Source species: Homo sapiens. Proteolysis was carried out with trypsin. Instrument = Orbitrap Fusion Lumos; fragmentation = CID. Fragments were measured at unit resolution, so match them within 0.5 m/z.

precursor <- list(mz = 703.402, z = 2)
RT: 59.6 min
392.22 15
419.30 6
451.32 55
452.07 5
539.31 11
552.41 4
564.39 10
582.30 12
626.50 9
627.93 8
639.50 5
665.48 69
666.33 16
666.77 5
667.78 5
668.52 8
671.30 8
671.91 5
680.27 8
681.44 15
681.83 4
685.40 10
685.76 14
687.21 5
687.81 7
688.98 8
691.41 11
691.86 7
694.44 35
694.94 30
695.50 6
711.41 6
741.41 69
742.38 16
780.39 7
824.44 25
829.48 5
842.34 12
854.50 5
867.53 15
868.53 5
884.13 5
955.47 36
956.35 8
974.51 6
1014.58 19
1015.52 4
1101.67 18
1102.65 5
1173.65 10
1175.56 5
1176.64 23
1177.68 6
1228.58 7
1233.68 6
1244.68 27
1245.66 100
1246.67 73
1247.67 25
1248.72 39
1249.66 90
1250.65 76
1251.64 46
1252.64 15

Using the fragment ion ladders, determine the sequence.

Charge 2+ and m/z 703.402 put the neutral mass of the precursor at 1404.789 Da.

y ions read from the C-terminal end; the starting point is water plus a proton (19.018):
y1 451.32: +432.30 = K(+304.21)
y2 582.30: +130.98 = M
y4 780.39: +198.09 = perhaps P + T, or V + V (order unknown)
y5 867.53: +87.14 = S
y6 1014.58: +147.05 = F
Delta mass, final y ion to intact peptide (MH+): 391.22 = S with the terminal +304.21

b fragments, read from the N-terminus, starting with one proton (1.007):
b1 392.22: +391.21 = S with the terminal +304.21
b2 539.31: +147.09 = F
b3 626.50: +87.19 = S
b5 824.44: +197.94 = perhaps P + T, or V + V (order unknown)
b6 955.47: +131.03 = M
MH+ - H2O - last b ion: 432.32 = K(+304.21)

The steps fix (+304.21)-SFS[197.94 Da]MK(+304.21), where a mass stands for residues that they leave open.

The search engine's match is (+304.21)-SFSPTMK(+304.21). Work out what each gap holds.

197.94 Da is PT, whose residues add up to 198.100.
Total: 1404.793 Da calculated, 1404.789 Da from the precursor.

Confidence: 95%
Fragment matches: 392.22 b1, 451.32 y1, 539.31 b2, 564.39 y2-H2O, 582.30 y2, 626.50 b3, 694.44 p-H2O++, 780.39 y4, 824.44 b5, 867.53 y5, 868.53 y5 isotope, 955.47 b6, 956.35 b6 isotope, 1014.58 y6, 1015.52 y6 isotope